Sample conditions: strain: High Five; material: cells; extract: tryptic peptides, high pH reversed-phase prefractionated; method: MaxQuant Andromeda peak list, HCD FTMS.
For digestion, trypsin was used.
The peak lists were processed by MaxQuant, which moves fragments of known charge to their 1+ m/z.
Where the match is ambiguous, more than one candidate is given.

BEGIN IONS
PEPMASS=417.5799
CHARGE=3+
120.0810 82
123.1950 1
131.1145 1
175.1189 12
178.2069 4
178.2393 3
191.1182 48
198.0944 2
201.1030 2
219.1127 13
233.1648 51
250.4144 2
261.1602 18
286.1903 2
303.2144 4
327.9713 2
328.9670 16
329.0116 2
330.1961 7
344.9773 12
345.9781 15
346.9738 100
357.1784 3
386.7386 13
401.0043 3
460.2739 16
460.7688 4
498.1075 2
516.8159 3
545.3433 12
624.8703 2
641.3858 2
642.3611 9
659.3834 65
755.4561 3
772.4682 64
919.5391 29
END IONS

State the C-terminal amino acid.
R = arginine.

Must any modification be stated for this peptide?
No modifications to list.

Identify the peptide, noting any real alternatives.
{"AFLFLNEIKR": "confident"}

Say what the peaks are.
y(1)	175.12
y(2)	303.21
y(4)	545.34
y(5)	659.38
y(5)²⁺	330.20
y(6)	772.47
y(6)²⁺	386.74
y(7)	919.54
y(7)²⁺	460.27
y(8)²⁺	516.82
b(2)	219.11
y(2)-NH3	286.19
y(5)-NH3	642.36
b(2)-H2O	201.10
a(2)	191.12
int(FL-CO)	233.16
int(FL)	261.16
int(LNE)	357.18
immonium F	120.08

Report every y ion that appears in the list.
y1, y2, y4, y5, y6, y7 and y8.